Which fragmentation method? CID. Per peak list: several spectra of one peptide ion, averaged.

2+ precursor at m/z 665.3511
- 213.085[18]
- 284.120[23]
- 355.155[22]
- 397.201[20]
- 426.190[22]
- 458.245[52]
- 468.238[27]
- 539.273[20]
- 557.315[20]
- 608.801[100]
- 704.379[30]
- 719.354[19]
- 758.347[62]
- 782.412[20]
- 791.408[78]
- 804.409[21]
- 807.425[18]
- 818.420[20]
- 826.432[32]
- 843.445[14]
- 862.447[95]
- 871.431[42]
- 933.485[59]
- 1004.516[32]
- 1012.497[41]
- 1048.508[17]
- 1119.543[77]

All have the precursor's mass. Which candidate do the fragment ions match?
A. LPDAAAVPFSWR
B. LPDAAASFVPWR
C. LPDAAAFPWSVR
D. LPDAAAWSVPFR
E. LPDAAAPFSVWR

B, sequence LPDAAASFVPWR.

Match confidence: near certain
Fragment assignments: internal PD at 213.085; internal PDA at 284.120; internal PDAA at 355.155; b4 at 397.201; internal PDAAA at 426.190; y3 at 458.245; b5 at 468.238; b6 at 539.273; y4 at 557.315; y11^2 at 608.801; y5 at 704.379; y6 at 791.408; y7 at 862.447; y8 at 933.485; y9 at 1004.516; y10 at 1119.543